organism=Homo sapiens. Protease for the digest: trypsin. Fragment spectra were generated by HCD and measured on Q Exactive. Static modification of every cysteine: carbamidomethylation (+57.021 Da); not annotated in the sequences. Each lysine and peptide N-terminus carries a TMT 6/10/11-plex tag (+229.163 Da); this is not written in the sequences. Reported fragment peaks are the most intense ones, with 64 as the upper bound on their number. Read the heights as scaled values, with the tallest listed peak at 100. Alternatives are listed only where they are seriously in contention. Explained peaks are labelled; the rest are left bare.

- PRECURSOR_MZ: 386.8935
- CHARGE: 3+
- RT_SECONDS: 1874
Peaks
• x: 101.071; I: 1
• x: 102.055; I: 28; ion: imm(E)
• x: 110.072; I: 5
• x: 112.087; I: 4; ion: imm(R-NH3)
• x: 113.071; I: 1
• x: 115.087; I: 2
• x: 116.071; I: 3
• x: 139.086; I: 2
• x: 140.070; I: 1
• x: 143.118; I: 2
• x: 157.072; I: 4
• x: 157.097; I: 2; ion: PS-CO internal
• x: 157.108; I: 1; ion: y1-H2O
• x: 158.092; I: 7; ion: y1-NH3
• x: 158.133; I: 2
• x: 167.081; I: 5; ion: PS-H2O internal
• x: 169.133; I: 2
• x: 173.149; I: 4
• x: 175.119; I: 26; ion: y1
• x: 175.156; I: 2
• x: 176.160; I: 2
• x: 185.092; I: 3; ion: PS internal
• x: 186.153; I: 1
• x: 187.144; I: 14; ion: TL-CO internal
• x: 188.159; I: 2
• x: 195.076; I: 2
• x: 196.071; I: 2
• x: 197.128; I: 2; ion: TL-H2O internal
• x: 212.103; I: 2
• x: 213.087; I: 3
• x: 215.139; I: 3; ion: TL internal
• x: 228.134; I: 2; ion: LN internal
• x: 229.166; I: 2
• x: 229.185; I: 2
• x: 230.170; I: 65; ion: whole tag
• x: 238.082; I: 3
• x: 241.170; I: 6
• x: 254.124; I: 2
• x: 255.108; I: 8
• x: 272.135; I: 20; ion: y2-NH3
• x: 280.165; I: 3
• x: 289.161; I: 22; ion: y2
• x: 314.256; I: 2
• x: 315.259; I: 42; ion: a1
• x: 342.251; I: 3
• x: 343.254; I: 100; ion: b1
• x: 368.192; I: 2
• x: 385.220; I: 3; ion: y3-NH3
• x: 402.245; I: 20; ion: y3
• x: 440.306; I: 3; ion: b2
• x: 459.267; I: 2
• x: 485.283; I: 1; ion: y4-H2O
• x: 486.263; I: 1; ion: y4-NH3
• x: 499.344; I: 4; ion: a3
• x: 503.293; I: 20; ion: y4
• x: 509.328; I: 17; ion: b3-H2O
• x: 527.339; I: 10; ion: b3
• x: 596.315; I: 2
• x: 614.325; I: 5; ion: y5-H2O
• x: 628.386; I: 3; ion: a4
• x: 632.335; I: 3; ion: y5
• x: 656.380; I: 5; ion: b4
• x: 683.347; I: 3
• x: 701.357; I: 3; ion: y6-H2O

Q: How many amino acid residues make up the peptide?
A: The peptide has 8 residues.

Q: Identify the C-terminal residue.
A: Arginine, R.

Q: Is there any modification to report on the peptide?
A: Negative.

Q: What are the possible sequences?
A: IPSETLNR
Assignment confidence: 0.99
Also possible: n/a

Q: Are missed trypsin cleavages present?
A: The peptide contains none.